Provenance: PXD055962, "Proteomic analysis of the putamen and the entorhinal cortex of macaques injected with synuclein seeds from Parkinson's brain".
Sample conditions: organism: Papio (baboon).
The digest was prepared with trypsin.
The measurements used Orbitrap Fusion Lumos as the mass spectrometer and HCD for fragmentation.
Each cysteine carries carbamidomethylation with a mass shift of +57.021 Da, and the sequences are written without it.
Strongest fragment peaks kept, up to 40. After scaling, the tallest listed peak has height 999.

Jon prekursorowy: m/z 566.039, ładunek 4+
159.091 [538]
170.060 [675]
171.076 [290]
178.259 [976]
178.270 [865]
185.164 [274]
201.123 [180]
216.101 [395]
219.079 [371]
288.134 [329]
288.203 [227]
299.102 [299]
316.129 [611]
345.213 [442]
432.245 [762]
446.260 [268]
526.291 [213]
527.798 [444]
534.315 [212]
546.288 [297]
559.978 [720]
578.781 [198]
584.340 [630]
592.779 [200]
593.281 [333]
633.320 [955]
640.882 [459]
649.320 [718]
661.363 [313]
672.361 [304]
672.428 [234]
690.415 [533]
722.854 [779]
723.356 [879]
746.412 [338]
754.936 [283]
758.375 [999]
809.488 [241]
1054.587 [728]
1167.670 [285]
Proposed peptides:
- DMASFHERPIIFALSNPTSK (high)
Calculated mass: 2260.1310 Da; Explained intensity: 33%; From protein: Malic enzyme (ME3, A0A096MYA2); Stretches of unproven order: D1-M2, A3-I10, P17-K20
Peak labels: 432.245 y4 | 546.288 y5 | 633.320 y6 | 672.361 y18³⁺ | 592.779 b10²⁺ | 649.320 b11²⁺ | 722.854 b12²⁺ | 758.375 b13²⁺ | 219.079 a2 | 723.356 b12²⁺ M+1
Probably co-isolated: WEVLIGSTHILTPTK/3 at m/z 565.65, with 316.129 b2 | 345.213 y3 | 446.260 y4 | 672.428 y6 | 809.488 y7 | 1054.587 y10 | 1167.670 y11